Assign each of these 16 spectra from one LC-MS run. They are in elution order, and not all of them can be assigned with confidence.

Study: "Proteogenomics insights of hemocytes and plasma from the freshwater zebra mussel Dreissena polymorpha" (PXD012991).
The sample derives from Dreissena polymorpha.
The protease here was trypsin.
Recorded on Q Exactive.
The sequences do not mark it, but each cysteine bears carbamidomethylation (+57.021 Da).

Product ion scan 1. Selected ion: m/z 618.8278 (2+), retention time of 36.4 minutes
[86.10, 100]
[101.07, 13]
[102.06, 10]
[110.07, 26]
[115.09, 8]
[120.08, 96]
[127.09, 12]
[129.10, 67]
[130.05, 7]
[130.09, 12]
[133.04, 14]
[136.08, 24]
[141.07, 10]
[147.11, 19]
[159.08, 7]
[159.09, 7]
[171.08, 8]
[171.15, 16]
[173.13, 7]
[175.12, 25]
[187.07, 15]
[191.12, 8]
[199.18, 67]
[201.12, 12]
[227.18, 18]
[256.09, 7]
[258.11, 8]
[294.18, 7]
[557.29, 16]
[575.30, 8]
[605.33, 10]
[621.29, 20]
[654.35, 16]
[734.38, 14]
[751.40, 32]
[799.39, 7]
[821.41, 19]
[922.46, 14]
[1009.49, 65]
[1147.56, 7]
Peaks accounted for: 175.12 y1 | 621.29 y6 | 734.38 y7 | 821.41 y8 | 922.46 y9 | 1009.49 y10 | 227.18 b2 | 199.18 a2 | 86.10 immonium L/I
Ranking: {"LISTSLSNTGSR isolated at M+1": "90%"}

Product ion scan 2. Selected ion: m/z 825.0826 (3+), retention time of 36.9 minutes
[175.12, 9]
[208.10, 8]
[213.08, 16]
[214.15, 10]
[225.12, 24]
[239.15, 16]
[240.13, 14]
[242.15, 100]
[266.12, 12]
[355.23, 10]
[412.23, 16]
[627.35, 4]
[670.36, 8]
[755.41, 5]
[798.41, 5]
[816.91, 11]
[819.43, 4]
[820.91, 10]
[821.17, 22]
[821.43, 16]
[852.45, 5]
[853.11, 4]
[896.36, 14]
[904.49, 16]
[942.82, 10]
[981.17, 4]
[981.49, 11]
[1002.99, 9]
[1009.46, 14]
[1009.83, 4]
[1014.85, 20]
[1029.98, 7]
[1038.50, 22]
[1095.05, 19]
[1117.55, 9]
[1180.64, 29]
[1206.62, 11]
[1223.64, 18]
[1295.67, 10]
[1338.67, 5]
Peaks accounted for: 412.23 y3 | 670.36 y5 | 798.41 y6 | 1223.64 y10 | 1338.67 y11 | 242.15 b2 | 355.23 b3 | 1206.62 y10-17 | 225.12 b2-17 | 1117.55 b10-18 | 214.15 a2
Ranking: {"LQIASDESYKDPTNIQSK(+43.01)HQK": "20%", "LQIASDESYK(+43.01)DPTNIQSKHQK": "5%"}

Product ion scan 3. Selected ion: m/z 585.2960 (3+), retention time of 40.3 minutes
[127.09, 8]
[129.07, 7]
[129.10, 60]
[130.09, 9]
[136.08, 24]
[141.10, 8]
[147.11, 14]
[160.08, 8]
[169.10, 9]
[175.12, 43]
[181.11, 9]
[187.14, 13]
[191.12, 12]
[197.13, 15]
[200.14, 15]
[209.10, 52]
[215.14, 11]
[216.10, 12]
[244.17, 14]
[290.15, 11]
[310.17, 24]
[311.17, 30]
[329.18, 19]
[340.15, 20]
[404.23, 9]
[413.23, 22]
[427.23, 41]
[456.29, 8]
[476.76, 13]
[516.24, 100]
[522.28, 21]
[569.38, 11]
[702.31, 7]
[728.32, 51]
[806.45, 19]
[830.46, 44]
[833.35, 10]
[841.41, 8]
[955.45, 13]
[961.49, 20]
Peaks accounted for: 147.11 y1 | 806.45 y7 | 516.24 b5 | 702.31 b7 | 833.35 b8 | 129.10 y1-18 | 130.09 y1-17 | 311.17 y5-17^2 | 136.08 immonium Y
Ranking: {"KNSGEEGMIPATYVQK isolated at M+2": "80%"}

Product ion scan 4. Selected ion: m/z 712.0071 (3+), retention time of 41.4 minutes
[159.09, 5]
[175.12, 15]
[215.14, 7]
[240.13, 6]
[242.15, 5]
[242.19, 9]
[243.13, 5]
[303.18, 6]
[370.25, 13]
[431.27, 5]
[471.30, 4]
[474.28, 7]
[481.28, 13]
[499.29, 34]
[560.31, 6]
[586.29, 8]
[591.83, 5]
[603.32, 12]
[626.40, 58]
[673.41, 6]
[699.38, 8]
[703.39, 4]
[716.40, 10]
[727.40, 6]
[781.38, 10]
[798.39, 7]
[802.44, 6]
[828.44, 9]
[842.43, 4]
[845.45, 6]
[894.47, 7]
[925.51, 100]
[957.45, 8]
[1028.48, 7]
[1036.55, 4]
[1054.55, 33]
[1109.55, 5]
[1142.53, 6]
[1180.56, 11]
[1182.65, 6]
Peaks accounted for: 175.12 y1 | 303.18 y2 | 474.28 y3 | 603.32 y4 | 716.40 y5 | 845.45 y6 | 242.19 b2 | 370.25 b3 | 499.29 b4 | 727.40 b6 | 842.43 b7 | 957.45 b8 | 1028.48 b9 | 1142.53 b10 | 586.29 y4-17 | 699.38 y5-17 | 481.28 b4-18 | 471.30 a4
Ranking: {"KLQEEVDDANM(+15.99)ELEK(+43.01)QR": "90%"}

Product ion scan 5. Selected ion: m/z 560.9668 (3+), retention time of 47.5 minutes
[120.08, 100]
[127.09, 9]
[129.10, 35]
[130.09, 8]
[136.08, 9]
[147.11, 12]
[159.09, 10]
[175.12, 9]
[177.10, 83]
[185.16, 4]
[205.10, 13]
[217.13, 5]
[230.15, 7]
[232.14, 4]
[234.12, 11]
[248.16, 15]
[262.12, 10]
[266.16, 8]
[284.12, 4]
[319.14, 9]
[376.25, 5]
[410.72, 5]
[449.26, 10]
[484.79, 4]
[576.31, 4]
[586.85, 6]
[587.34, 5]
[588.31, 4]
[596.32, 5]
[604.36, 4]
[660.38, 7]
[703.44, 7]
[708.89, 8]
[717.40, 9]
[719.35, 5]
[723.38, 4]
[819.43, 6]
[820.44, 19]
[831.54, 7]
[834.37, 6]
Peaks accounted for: nothing assigned
Ranking: no peptide assigned

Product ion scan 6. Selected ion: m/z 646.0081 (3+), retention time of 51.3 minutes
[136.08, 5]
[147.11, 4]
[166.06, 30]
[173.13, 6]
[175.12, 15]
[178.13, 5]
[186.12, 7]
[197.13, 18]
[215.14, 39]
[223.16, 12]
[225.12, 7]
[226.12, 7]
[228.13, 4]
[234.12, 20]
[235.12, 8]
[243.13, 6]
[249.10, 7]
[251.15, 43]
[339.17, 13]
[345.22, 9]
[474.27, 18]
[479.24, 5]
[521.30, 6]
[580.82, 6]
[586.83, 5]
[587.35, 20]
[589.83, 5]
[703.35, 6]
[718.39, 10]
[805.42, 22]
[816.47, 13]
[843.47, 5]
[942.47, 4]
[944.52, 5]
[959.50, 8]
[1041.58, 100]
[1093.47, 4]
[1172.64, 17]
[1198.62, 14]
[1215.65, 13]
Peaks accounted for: 175.12 y1 | 345.22 y3 | 474.27 y4 | 587.35 y5 | 718.39 y6 | 805.42 y7 | 1215.65 y11 | 243.13 b2 | 959.50 y8-17 | 1198.62 y11-17 | 225.12 b2-18 | 339.17 b3-18 | 703.35 b6-18 | 942.47 b9-18 | 215.14 a2 | 479.24 int(NVQH)
Ranking: {"EINVQHPAAK(+43.01)SMIEVAR": "90%"}

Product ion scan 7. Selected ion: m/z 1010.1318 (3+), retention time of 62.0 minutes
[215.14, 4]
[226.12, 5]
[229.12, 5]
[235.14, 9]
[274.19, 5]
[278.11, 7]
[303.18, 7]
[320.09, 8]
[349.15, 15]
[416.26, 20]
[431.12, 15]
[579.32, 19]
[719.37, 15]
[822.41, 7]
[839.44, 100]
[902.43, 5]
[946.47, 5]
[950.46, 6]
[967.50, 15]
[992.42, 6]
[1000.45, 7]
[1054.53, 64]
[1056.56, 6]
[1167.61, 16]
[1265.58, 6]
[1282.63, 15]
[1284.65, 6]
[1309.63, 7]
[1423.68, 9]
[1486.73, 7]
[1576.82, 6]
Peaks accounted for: 303.18 y2 | 416.26 y3 | 579.32 y4 | 839.44 y6 | 967.50 y7 | 1054.53 y8 | 1167.61 y9 | 1282.63 y10 | 719.37 b6 | 822.41 y6-17 | 902.43 b8-17 | 235.14 a2 | 226.12 int(QP) | 320.09 int(GM(+15.99)D)
Ranking: {"YVDKNVAEDETFEGM(+15.99)DISQPYYLQR isolated at M+2": "90%"}

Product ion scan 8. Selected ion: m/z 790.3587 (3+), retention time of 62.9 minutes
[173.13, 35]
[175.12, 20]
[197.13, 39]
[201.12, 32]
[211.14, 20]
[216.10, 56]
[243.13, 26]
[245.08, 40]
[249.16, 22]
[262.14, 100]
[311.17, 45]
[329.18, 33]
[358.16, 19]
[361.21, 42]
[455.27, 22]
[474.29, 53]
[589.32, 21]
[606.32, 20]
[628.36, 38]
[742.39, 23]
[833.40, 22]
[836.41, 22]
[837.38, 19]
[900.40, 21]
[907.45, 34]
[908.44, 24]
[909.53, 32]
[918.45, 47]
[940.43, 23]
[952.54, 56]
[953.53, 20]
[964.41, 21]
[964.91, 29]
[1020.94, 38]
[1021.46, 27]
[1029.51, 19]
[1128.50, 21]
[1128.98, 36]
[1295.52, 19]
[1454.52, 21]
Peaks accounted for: 262.14 y2 | 361.21 y3 | 474.29 y4 | 589.32 y5 | 918.45 y9 | 964.41 y17^2 | 1020.94 y18^2 | 1128.50 y20^2 | 201.12 b2 | 329.18 b3 | 1295.52 y12-17 | 311.17 b3-18 | 173.13 a2 | 216.10 int(SQ) | 243.13 int(LE) | 245.08 int(ED) | 358.16 int(LED) | 964.91 y17^2 iso1
Ranking: {"ISQLEDELEDEQGSNADLVDK plus a sodium ion in place of a proton (+21.982 Da), site not determined": "40%"}

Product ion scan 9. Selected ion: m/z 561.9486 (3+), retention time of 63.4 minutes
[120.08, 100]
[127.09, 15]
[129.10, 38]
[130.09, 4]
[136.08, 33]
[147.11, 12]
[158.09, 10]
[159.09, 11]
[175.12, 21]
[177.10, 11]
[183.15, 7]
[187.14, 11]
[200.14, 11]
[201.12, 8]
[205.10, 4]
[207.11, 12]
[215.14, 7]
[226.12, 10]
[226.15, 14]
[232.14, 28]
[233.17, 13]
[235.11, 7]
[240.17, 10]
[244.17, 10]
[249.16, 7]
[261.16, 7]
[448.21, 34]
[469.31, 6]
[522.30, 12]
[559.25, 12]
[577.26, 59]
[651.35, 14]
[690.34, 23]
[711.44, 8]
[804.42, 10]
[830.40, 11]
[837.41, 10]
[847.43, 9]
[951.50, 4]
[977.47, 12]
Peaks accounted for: 175.12 y1 | 232.14 y2 | 448.21 y4 | 577.26 y5 | 690.34 y6 | 837.41 y7 | 847.43 b7 | 158.09 y1-17 | 559.25 y5-18 | 830.40 b7-17 | 977.47 b8-17 | 177.10 int(GF-28) | 205.10 int(GF) | 233.17 int(FL-28) | 261.16 int(FL) | 120.08 immonium F
Ranking: {"KGFK(+43.01)DIDFLESEGR": "35%"}

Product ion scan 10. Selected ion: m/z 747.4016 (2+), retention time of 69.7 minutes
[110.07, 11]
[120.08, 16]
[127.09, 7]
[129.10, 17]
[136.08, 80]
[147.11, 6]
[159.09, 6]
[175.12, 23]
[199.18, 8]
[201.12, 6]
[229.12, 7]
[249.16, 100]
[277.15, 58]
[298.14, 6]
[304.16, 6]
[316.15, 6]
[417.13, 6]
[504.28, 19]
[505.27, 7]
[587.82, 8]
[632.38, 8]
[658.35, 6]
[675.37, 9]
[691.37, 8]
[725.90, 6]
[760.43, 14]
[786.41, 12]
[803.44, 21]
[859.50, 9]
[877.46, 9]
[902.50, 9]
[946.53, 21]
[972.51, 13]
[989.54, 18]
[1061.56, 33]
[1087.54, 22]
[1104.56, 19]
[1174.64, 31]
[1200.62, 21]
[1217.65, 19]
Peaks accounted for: 175.12 y1 | 304.16 y2 | 504.28 y4 | 675.37 y5 | 803.44 y6 | 902.50 y7 | 989.54 y8 | 1104.56 y9 | 1217.65 y10 | 277.15 b2 | 658.35 y5-17 | 786.41 y6-17 | 1087.54 y9-17 | 1200.62 y10-17 | 972.51 b8-18 | 249.16 a2 | 201.12 int(SL) | 298.14 int(LDS-18) | 316.15 int(LDS) | 136.08 immonium Y
Ranking: {"YLLDSVQK(+43.01)SLER": "90%"}

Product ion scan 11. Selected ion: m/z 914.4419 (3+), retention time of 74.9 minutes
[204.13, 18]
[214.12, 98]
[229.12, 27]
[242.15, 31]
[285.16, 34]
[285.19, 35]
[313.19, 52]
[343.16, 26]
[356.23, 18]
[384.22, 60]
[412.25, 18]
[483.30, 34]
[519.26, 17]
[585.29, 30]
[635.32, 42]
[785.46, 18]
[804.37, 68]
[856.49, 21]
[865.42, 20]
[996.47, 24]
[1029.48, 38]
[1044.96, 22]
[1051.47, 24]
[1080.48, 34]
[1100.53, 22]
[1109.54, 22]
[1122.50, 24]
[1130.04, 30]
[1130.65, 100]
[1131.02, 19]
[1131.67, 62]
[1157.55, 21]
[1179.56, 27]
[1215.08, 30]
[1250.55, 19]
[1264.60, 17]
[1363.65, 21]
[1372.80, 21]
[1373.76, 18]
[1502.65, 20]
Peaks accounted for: nothing assigned
Ranking: unassigned

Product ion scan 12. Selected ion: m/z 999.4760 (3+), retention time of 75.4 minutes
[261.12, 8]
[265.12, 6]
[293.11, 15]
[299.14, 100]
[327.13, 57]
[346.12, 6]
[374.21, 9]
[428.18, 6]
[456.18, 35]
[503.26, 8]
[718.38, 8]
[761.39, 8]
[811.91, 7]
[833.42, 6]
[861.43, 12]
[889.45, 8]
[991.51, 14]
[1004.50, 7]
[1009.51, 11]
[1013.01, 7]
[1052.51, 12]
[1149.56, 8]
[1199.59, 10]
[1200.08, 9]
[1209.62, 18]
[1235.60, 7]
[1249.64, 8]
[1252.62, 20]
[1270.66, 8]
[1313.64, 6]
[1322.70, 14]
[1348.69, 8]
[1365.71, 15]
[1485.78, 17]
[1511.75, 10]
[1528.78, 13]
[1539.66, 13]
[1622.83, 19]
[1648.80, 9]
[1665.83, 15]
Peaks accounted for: 374.21 y3 | 503.26 y4 | 718.38 y6 | 1009.51 y8 | 1209.62 y10 | 1322.70 y11 | 1485.78 y12 | 1622.83 y13 | 811.91 y13^2 | 991.51 y16^2 | 327.13 b2 | 456.18 b3 | 299.14 a2 | 428.18 a3 | 261.12 int(PY) | 265.12 int(YE-28) | 293.11 int(YE)
Ranking: {"YYEVTDE(+43.99)APYVHYLSLYQSKEAQR": "30%", "YYE(+43.99)VTDEAPYVHYLSLYQSKEAQR": "5%"}

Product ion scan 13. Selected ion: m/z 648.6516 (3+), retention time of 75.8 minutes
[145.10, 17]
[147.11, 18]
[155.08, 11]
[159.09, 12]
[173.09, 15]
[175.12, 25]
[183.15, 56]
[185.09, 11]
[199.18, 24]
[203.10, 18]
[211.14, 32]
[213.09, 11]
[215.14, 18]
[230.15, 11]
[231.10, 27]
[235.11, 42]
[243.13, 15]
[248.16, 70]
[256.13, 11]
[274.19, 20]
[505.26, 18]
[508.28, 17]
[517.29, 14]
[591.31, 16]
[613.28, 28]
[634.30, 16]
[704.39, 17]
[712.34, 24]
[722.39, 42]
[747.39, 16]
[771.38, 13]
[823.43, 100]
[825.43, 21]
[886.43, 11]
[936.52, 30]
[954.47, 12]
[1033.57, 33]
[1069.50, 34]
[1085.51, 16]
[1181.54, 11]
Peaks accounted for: nothing assigned
Ranking: unidentified

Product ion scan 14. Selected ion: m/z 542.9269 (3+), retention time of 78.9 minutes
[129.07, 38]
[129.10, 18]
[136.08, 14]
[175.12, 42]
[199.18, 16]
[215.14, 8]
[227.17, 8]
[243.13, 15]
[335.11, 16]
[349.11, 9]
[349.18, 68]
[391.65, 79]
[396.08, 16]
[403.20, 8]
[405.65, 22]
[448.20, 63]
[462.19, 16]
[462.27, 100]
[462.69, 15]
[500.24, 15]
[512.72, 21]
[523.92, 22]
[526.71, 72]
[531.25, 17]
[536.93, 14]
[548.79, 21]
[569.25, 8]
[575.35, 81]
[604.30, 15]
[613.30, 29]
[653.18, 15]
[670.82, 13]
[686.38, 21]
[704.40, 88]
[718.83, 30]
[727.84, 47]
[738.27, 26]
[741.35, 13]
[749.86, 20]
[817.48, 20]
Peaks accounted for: 175.12 y1 | 349.18 y3 | 462.27 y4 | 575.35 y5 | 704.40 y6 | 817.48 y7 | 613.30 y11^2 | 670.82 y12^2 | 749.86 y14^2 | 500.24 y14^3 | 523.92 y15^3 | 129.07 b2 | 686.38 y6-18 | 604.30 y11-18^2 | 741.35 y14-17^2 | 536.93 parent-18^3 | 199.18 int(LI-28) | 215.14 int(IE-28) | 227.17 int(LI) | 243.13 int(IE)
Ranking: {"GAGTDEGALIEILSSR with a calcium ion in place of two protons (+37.947 Da); the site is not settled": "90%"}

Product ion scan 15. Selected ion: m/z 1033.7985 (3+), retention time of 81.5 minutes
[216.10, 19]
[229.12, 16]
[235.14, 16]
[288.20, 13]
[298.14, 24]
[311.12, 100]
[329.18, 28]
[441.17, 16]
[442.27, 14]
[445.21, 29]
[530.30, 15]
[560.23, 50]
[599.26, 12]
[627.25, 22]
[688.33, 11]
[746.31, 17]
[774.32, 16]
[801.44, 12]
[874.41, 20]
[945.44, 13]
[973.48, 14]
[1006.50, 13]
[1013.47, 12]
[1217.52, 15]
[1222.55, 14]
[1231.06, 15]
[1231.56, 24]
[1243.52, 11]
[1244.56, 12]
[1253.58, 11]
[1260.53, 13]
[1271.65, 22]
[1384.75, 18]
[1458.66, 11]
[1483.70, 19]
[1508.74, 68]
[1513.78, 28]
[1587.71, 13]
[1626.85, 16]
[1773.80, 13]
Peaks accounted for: nothing assigned
Ranking: no confident match

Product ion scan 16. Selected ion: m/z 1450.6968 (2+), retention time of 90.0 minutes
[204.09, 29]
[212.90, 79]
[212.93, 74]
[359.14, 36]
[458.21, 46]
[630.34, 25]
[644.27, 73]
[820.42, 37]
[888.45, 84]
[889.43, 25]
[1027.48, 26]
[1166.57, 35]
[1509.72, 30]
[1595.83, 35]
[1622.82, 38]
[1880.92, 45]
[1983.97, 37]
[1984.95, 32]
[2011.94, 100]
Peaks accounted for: 888.45 y8 | 1166.57 b9 | 1509.72 b12 | 1622.82 b13 | 1880.92 b15 | 2011.94 b16 | 359.14 int(PM(+15.99)N) | 458.21 int(PM(+15.99)NV) | 644.27 int(PM(+15.99)NVAD)
Ranking: {"TLRDIEQFYNTQIEEMPM(+15.99)NVADLI isolated at M+1": "60%"}